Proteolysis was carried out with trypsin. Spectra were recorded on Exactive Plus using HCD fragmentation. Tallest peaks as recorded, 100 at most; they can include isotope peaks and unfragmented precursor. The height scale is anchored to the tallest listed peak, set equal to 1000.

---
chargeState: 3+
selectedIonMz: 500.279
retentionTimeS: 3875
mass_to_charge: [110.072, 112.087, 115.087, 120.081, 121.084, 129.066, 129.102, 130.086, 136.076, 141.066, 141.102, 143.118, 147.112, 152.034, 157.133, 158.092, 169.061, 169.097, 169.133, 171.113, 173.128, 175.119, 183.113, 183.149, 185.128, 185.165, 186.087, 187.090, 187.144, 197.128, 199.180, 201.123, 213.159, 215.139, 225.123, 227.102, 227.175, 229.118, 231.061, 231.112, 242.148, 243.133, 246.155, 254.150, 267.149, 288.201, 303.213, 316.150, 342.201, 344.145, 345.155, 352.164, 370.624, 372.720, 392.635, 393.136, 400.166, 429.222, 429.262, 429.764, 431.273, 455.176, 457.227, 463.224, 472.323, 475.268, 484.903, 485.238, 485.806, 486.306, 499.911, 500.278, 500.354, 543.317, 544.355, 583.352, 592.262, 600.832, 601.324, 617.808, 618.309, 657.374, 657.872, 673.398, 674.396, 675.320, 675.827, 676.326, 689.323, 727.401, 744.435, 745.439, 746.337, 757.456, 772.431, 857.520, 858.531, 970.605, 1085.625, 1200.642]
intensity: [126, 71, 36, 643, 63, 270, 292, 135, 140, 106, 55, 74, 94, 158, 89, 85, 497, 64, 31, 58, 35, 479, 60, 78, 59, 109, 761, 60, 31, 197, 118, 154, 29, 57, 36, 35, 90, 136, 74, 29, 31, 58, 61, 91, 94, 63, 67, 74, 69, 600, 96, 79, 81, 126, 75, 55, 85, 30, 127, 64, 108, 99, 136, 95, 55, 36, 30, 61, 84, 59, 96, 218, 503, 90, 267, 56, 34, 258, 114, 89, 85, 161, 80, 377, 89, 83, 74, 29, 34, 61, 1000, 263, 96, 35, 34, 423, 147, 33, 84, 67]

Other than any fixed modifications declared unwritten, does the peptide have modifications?
No, nothing to report.

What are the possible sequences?
1. GQIDDLLAEIQKR [99%]

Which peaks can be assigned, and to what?
744.435 y6, 186.087 b2, 344.145 internal-IDD, 169.061 b2-NH3, 175.119 y1, 857.520 y7, 673.398 y5, 544.355 y4, 745.439 y6 M+1, 600.832 y10 2+, 500.278 precursor 3+, 657.374 y11 2+, 201.123 internal-ID-CO, 229.118 internal-ID, 457.227 internal-IDDL, 429.262 y7 2+, 372.720 y6 2+, 199.180 internal-LL-CO, 431.273 y3, 227.175 internal-LL, 543.317 y9 2+, 157.133 internal-LA-CO, 674.396 y5 M+1, 158.092 a2, 1085.625 y9, 485.806 y8 2+, 657.872 y11 2+ M+1, 231.061 internal-DD, 112.087 R-NH3 immonium, 342.201 internal-DLL, 303.213 y2, 429.764 y7 2+ M+1, 727.401 y6-NH3, 187.090 b2 M+1, 486.306 y8 2+ M+1, 185.128 internal-LA, 243.133 internal-EI, 215.139 internal-EI-CO, 225.123 internal-EI-H2O, 970.605 y8, 242.148 internal-QI

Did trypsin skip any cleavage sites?
The count is 1, after K12.

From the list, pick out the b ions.
b2.

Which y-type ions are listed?
y1, y2, y3, y4, y5, y6, y7, y8, y9, y10 and y11.

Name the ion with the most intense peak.
The ion y6 accounts for m/z 744.435: the last 6 residues (AEIQKR), charge 1+.